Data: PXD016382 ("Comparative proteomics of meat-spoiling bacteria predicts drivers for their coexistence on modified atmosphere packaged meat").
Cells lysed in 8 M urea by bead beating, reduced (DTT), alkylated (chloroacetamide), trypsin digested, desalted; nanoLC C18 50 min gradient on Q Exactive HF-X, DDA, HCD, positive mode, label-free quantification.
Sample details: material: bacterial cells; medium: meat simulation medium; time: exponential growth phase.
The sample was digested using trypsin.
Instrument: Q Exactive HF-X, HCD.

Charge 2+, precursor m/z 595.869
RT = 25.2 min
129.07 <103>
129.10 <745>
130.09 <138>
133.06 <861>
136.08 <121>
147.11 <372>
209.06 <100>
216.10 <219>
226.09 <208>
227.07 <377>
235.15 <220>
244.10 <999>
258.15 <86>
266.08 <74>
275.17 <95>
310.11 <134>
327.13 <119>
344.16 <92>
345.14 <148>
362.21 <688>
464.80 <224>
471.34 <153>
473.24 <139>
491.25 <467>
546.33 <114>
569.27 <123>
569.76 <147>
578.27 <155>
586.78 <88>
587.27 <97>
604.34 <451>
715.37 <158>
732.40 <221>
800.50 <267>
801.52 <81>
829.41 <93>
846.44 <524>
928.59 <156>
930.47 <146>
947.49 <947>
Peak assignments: {"y(1)+ +K": 147.11, "y(4)+ +PVK": 471.34, "y(7)+ +TEV": 800.50, "y(8)+ +K": 928.59, "y(8)++": 464.80, "y(9)++ +Y": 546.33, "y(1)-H2O+": 129.10, "y(1)-NH3+": 130.09, "a(2)+": 235.15, "immonium Y": 136.08}
First choice: VYKTEVPVKK (99%)
Molecular formula: C56H95N13O15
Backbone bonds with an ion: 5 of 9
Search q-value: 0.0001
Stretches of unproven order: T4-V6, P7-K9
Probable second peptide in the scan: DQTNQLESQK [z=2] - b(2)+ 244.10, y(2)+ 275.17, b(3)+ 345.14, y(3)+ 362.21, y(4)+ 491.25, y(5)+ 604.34, y(6)+ 732.40, y(7)+ 846.44, y(8)+ 947.49